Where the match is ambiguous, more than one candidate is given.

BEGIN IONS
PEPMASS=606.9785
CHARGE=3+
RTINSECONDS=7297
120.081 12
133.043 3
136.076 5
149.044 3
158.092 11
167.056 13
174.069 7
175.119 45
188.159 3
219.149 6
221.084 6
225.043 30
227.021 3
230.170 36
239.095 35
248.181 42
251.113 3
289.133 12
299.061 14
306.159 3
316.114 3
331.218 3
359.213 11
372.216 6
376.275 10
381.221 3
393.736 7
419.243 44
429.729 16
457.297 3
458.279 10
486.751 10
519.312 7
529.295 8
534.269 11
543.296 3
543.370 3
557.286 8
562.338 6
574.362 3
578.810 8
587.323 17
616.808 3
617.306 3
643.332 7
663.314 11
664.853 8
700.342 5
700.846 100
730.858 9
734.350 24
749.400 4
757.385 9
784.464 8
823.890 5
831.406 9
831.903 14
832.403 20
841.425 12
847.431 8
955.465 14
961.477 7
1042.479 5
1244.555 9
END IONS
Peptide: [TMT6plex]-EVERDNLAEDIMR, confident, 99%
Precursor mass error: -0.4 ppm; Matched intensity: 58%; Bonds covered: 12 of 12; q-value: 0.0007; Termini: one end was not made by the enzyme
Peaks accounted for: 175.119 is y1 | 306.159 is y2 | 419.243 is y3 | 534.269 is y4 | 663.314 is y5 | 734.350 is y6 | 847.431 is y7 | 961.477 is y8 | 616.808 is y10 2+ | 730.858 is y12 2+ | 359.213 is b1 | 458.279 is b2 | 587.323 is b3 | 372.216 is b4 2+ | 429.729 is b5 2+ | 486.751 is b6 2+ | 543.296 is b7 2+ | 578.810 is b8 2+ | 643.332 is b9 2+ | 700.846 is b10 2+ | 757.385 is b11 2+ | 158.092 is y1-NH3 | 289.133 is y2-NH3 | 841.425 is b5-NH3 | 955.465 is b6-NH3 | 331.218 is a1 | 316.114 is internal AED | 230.170 is tag ion | 617.306 is y10 2+ M+1

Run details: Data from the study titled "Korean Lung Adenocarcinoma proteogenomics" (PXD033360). The sample was prepared from Homo sapiens. Sample conditions: material: lung tissue; clinical group: never-smoker lung adenocarcinoma without EGFR or ALK alteration; extract: tryptic peptides, high-pH reversed-phase fraction, global proteome; fraction: 5. Enzymatic digestion was performed using trypsin. Note that the data were acquired on Q Exactive with HCD fragmentation.